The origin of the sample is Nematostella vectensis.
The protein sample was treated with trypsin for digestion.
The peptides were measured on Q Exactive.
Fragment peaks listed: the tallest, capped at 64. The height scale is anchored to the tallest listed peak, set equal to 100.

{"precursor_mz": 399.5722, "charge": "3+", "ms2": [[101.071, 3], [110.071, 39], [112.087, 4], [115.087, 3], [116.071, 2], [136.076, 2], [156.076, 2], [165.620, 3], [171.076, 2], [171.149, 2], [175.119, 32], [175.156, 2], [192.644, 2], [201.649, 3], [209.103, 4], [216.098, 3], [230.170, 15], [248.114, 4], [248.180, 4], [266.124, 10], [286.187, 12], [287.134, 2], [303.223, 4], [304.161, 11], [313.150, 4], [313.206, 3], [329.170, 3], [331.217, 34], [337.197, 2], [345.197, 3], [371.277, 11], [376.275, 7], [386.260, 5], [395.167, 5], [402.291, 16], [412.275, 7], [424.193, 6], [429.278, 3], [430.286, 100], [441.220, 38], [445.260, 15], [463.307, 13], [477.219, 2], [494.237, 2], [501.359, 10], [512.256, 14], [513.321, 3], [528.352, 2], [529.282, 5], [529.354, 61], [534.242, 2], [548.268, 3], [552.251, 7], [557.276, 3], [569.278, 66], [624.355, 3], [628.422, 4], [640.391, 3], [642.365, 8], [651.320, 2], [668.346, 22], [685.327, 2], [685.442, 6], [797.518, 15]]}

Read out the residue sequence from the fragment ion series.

A precursor at m/z 399.5722 with charge 3+ means a neutral mass of 1195.695 Da.

y ions: C-terminus first, starting mass water plus a proton (19.018):
y1 175.119: +156.101 = R
y2 304.161: +129.042 = E
y3 441.220: +137.059 = H
y4 512.256: +71.036 = A
y5 569.278: +57.022 = G
y6 668.346: +99.068 = V
Subtract the last y ion from the whole peptide (MH+): 528.36 = a gap that this step does not resolve

Beginning at a proton (1.007), read the b ions from the N-terminus:
b1 331.217: +330.210 = T with the terminal +229.16
b2 430.286: +99.069 = V
b3 529.354: +99.068 = V
b4 628.422: +99.068 = V
b5 685.442: +57.020 = G

Match = [TMT6plex]-TVVVGAHER, mass (calc.) = 1195.688 Da.

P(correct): 99%
Annotation: 175.119 is y1, 304.161 is y2, 441.220 is y3, 512.256 is y4, 569.278 is y5, 668.346 is y6, 331.217 is b1, 430.286 is b2, 529.354 is b3, 628.422 is b4, 685.442 is b5, 287.134 is y2-17, 424.193 is y3-17, 552.251 is y5-17, 651.320 is y6-17, 412.275 is b2-18, 303.223 is a1, 402.291 is a2, 501.359 is a3, 209.103 is int AH, 266.124 is int GAH, 395.167 is int GAHE, 110.071 is imm H, 112.087 is imm R-17, 230.170 is whole tag